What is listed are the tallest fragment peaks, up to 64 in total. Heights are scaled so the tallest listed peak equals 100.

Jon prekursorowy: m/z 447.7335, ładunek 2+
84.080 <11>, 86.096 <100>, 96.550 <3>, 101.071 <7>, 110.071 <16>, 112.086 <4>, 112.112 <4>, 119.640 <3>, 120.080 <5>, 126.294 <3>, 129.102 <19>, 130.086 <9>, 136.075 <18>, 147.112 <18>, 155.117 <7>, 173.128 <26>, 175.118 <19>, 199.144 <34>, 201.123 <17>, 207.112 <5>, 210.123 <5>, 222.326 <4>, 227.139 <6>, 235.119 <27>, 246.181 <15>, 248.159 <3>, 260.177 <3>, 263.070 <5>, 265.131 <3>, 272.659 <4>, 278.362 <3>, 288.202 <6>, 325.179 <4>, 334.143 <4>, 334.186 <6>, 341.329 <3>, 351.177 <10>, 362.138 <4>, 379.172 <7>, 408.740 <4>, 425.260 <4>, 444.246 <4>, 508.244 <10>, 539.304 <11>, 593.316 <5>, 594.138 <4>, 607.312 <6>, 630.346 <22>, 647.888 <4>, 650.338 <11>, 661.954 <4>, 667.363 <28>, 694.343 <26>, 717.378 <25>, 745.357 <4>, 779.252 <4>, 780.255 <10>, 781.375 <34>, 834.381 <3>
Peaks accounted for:
147.112	y1 +K
246.181	y2 +V
508.244	y4 +M(ox)D
607.312	y5 +V
694.343	y6 +S
781.375	y7 +S
201.123	b2 +LS
129.102	y1-18
130.086	y1-17
444.246	y4-64
630.346	y6-64
717.378	y7-64
173.128	a2
334.143	internal SVM(ox)
362.138	internal VM(ox)D
84.080	immonium K-17
86.096	immonium L/I
Sequence: LSSVM(ox)DVK
Reliability: 0.99
Calculated monoisotopic mass: 893.4528 Da; Share of listed intensity explained: 52%; Backbone bonds with an ion: 6 of 7; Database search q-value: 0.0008; Precursor neutral mass: 893.452 Da; Order taken from the database: M5-D6

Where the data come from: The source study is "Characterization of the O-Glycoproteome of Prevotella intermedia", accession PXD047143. The biological source of the sample is Prevotella intermedia ATCC 25611 = DSM 20706. Conditions of this sample: strain: ATCC 25611. enzyme=trypsin. The peptides were measured on Orbitrap Fusion Lumos.